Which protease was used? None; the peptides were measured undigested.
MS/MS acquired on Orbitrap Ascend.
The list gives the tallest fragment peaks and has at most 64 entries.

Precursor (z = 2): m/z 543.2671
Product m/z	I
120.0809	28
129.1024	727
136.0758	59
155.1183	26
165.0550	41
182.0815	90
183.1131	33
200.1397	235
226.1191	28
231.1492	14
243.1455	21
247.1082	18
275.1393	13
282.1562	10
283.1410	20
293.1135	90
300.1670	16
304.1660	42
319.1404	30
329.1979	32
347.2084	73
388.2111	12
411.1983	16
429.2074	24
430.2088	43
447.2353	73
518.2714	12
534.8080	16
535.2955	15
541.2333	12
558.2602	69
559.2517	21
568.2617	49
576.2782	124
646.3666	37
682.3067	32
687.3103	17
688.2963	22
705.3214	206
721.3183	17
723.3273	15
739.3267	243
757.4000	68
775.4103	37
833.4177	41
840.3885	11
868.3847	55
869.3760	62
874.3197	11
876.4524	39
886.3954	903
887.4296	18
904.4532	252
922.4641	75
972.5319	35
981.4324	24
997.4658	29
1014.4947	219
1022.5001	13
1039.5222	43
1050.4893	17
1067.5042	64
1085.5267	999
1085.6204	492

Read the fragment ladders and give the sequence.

Precursor m/z 543.2671 at 2+ works out to 1084.520 Da neutral mass.

For the y series, read from the C-terminus and start from water plus a proton (19.018):
y1 182.0815: +163.0637 = Y
y? 568.2617: +386.1802 = a gap, not read here
y? 682.3067: +114.0450 = N
y? 739.3267: +57.0200 = G
y? 886.3954: +147.0687 = F
y? 1014.4947: +128.0993 = K
Whole peptide (MH+) minus the last y ion: 71.03 = A

b series, N-terminal end first, starting from the mass of a proton (1.007):
b2 200.1397: +199.1324 = perhaps A + K (order unknown)
b3 347.2084: +147.0687 = F
b5 518.2714: +171.0630 = perhaps G + N (order unknown)
b6 646.3666: +128.0952 = K
b7 775.4103: +129.0437 = E
b8 904.4532: +129.0429 = E
Remainder from the last b ion to MH+ minus water: 163.06 = Y

The matching peptide is AKFGNKEEY; 1084.519 Da is its calculated mass.

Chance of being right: 99%
Annotation: parent at 1085.53, y7 at 886.40, b8 at 904.45, y6 at 739.33, b2 at 200.14, y8 at 1014.49, y2-H2O at 293.11, y1 at 182.08, b3 at 347.21, internal-KFGN at 447.24, b7-H2O at 757.40, y7-NH3 at 869.38, imm Y at 136.08, y7-H2O at 868.38, y4 at 568.26, a8 at 876.45, b7 at 775.41, b6 at 646.37, b2-NH3 at 183.11, y5 at 682.31, b3-H2O at 329.20, internal-FGN at 319.14, y8-NH3 at 997.47, imm F at 120.08, internal-GNKE at 429.21, internal-NK at 243.15, b8-NH3 at 887.43, y6-H2O at 721.32, internal-GNK at 300.17, b5 at 518.27, b7++ at 388.21